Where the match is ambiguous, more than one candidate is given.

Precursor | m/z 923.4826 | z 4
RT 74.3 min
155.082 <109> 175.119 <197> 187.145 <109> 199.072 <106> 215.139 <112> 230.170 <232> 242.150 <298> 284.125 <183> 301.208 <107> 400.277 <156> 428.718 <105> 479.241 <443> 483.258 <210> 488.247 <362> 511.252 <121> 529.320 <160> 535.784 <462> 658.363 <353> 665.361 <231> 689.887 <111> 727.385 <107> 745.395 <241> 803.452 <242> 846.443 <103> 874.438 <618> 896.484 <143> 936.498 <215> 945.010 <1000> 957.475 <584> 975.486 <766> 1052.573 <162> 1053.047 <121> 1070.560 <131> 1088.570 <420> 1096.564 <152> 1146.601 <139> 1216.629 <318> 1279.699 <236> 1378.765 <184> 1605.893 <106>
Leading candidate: (tmt)-AVEESETLQLAVSSEPGEGGIVNLNEYNK(tmt)R (confidence 99%)
Modifications: a TMT 6/10/11-plex tag on the N-terminus and a TMT 6/10/11-plex tag on K29
Chemical formula: C153[13C]8H262N40[15N]2O56
Error: -3.8 ppm
Share of listed intensity explained: 80%
Backbone bonds with an ion: 18 of 29
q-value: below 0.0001
Species: Drosophila melanogaster
Measured neutral mass: 3689.901 Da
Order not fixed by the main ion series: L10-V12, S14-E15, G17-E18, G19-I21, N23-L24, N25-K29
Matched peaks:
int. PG 155.082
y1 175.119
int. TL-CO 187.145
int. TL 215.139
cleaved tag 230.170
int. LQ 242.150
int. EPG 284.125
b1 301.208
b2 400.277
int. PGEGGI 511.252
b3 529.320
b4 658.363
y9²⁺ 689.887
b5-H2O 727.385
b5 745.395
y12²⁺ 803.452
a6 846.443
b6 874.438
y14²⁺ 896.484
y15-NH3²⁺ 936.498
y15²⁺ 945.010
b7-H2O 957.475
b7 975.486
y6 1052.573
y17²⁺ 1053.047
b8-H2O 1070.560
b8 1088.570
y18²⁺ 1096.564
b9 1216.629
y8 1279.699
y9 1378.765
y12 1605.893

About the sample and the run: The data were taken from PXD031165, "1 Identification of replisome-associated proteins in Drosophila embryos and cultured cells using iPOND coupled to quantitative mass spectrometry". organism=Drosophila melanogaster. EdU pulse (about 10 min) or thymidine chase (30 min), formaldehyde fixation, click biotinylation, streptavidin capture; trypsin digestion, TMT10plex labelling, MudPIT LC-MS/MS on Exploris 480 (embryos) or Q Exactive HF (S2 cells), Proteome Discoverer search results. Sample details: extract: iPOND streptavidin pull-down of EdU-labelled nascent chromatin; multiplexed conditions: EdU pulse and thymidine chase replicates. Digested with trypsin. Fragmentation: HCD.